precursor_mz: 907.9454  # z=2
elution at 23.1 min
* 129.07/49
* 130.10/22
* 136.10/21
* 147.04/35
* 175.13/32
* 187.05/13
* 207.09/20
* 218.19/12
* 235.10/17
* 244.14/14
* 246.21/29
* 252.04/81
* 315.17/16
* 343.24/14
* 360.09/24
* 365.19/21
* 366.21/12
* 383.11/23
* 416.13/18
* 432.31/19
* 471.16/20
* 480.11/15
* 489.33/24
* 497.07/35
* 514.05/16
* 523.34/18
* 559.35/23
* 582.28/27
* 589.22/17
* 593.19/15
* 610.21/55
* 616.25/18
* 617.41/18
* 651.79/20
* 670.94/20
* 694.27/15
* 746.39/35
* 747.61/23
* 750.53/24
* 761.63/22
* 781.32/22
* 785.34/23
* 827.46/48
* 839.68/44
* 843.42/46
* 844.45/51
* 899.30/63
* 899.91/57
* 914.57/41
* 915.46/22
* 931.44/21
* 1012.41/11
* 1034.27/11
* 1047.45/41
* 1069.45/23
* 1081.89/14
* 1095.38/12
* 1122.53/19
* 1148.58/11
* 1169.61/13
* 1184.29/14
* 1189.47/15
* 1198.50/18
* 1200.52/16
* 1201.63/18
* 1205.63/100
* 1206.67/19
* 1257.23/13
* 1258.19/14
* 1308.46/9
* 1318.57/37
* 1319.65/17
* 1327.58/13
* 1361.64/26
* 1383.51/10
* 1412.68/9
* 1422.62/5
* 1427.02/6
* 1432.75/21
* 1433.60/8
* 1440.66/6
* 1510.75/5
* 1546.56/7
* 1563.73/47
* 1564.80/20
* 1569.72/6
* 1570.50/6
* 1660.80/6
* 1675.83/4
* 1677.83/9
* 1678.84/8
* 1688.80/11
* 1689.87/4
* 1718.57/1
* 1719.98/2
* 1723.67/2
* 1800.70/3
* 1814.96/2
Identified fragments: 147.04 [y1 +K], 246.21 [y2 +V], 432.31 [y4 +SV], 489.33 [y5 +G], 617.41 [y6 +K], 746.39 [y7 +E], 1047.45 [y9 +WD], 1148.58 [y10 +T], 1205.63 [y11 +G], 1318.57 [y12 +I], 1432.75 [y13 +N], 1563.73 [y14 +M], 1677.83 [y15 +N], 839.68 [y15 2+], 252.04 [b2 +HN], 383.11 [b3 +M], 497.07 [b4 +N], 610.21 [b5 +I], 1069.45 [b9], 1198.50 [b10 +E], 1383.51 [b12 +KG], 1569.72 [b14 +SV], 785.34 [b14 2+], 129.07 [y1-H2O], 471.16 [y5-H2O], 1546.56 [y14-NH3], 1660.80 [y15-NH3], 235.10 [b2-NH3], 480.11 [b4-NH3], 593.19 [b5-NH3], 1308.46 [b11-H2O], 582.28 [a5], 899.30 [prec-H2O 2+], 899.91 [prec-NH3 2+], 1206.67 [y11 isotope], 1319.65 [y12 isotope], 1433.60 [y13 isotope], 1564.80 [y14 isotope], 1678.84 [y15 isotope]
Top hit: HNMNIGTWDEKGSVVK, probability 99%
Calculated monoisotopic mass: 1813.8781 Da; Precursor error: -1.0 ppm; Taxon: Mus musculus

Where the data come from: The peptides result from digestion with trypsin. These are HCD spectra acquired on Orbitrap Fusion. Fragment masses are of low resolution, good to about 0.5 m/z.